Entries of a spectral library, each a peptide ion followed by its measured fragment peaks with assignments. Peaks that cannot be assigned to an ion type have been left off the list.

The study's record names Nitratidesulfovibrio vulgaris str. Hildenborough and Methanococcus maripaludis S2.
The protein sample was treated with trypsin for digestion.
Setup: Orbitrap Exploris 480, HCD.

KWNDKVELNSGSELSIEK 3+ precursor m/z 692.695
102.055:12 imm(E)
129.103:100 y1-H2O
130.087:12 y1-NH3
147.113:34 y1
159.093:10 imm(W)
215.140:11 int. EL-CO
243.134:10 int. EL
258.146:18 y2-H2O
276.157:18 y2
298.156:10 b2-NH3
389.243:10 y3
450.736:14 b7 2+
476.275:20 y4
507.276:11 b8 2+
544.255:15 b4
555.789:12 b9-NH3 2+
589.364:15 y5
672.348:13 b5
686.693:18 precursor-H2O 3+
687.020:48 precursor-NH3 3+
718.404:11 y6
744.366:14 b13 2+
771.426:10 b6
805.435:20 y7
835.422:13 b15-H2O 2+
844.431:10 b15 2+
862.455:51 y8
881.451:21 y16 2+
900.471:16 b7
949.487:58 y9
974.491:31 y17 2+
1063.532:42 y10
1305.664:11 y12
Probability correct: 99%

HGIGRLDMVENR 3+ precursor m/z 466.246
110.072:72 imm(H)
112.087:4 imm(R-NH3)
175.119:10 y1
195.089:7 b2
289.164:13 y2
290.162:3 b3-H2O
375.207:19 b7 2+
418.204:5 y3
460.246:5 precursor-H2O 3+
517.276:4 y4
545.275:8 y9 2+
554.789:9 b10 2+
601.818:13 y10 2+
630.332:100 y11 2+
648.316:16 y5
731.407:5 b7-H2O
763.341:5 y6
Probability correct: 99%